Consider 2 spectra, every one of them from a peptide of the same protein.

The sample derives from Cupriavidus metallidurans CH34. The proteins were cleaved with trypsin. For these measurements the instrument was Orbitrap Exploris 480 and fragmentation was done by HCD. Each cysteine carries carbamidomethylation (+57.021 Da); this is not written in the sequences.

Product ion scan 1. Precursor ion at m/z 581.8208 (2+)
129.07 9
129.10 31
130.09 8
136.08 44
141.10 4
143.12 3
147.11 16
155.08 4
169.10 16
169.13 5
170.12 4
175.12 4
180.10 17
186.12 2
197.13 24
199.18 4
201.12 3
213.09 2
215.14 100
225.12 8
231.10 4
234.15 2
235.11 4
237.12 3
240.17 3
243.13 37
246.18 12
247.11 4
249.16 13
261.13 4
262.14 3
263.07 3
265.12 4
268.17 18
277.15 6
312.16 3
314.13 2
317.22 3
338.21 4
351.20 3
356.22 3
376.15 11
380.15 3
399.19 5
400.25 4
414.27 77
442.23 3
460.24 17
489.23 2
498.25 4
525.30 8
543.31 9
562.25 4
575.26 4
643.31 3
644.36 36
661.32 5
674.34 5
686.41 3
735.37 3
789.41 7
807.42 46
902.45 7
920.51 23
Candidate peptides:
1) EIIYTEPAVK | firm
Assignments: y1 (147.11), y2 (246.18), y3 (317.22), y4 (414.27), y5 (543.31), y6 (644.36), y7 (807.42), y8 (920.51), b2 (243.13), b3 (356.22), y1-H2O (129.10), y1-NH3 (130.09), y5-H2O (525.30), y7-H2O (789.41), b2-H2O (225.12), b3-H2O (338.21), a2 (215.14), internal PA-CO (141.10), internal PA (169.10), internal TE-H2O (213.09), internal TE (231.10), internal YT-CO (237.12), internal YT-H2O (247.11), internal IY-CO (249.16), internal YT (265.12), internal PAV (268.17), internal IY (277.15), internal TEPA (399.19), immonium Y (136.08)
Probable co-eluting peptide: LM(ox)DIVDPTDK (2+), giving b2 (261.13), y2 (262.14), b3 (376.15), y4 (460.24), b4 (489.23), y5 (575.26), y6 (674.34)

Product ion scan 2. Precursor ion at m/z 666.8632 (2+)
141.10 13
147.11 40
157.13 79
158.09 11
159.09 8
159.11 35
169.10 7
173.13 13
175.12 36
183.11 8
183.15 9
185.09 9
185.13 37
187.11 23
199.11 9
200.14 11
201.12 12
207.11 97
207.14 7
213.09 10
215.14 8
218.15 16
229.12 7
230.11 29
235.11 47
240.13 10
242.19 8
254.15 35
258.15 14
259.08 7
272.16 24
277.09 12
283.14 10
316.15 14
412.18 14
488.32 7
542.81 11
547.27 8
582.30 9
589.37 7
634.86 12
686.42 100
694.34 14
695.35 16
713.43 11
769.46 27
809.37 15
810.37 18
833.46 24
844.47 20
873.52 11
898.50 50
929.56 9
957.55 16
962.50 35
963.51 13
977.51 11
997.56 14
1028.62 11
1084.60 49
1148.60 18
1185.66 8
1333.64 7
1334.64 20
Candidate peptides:
1) AISVEM(ox)PTTLVR | firm
Assignments: y1 (175.12), y4 (488.32), y5 (589.37), y6 (686.42), y7 (833.46), y8 (962.50), y10 (1148.60), b2 (185.13), b3 (272.16), y1-NH3 (158.09), y8-CH4SO (898.50), y10-CH4SO (1084.60), b3-H2O (254.15), a2 (157.13), precursor-CH4SO++ (634.86), internal SVE (316.15)

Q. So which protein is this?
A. Elongation factor P (efp, Q1LKN7).

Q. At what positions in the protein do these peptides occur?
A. AISVEMPTTLVR (119-130), EIIYTEPAVK (131-140).

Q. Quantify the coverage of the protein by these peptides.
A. Residues covered: 22; residues in the protein: 186; coverage: 12%.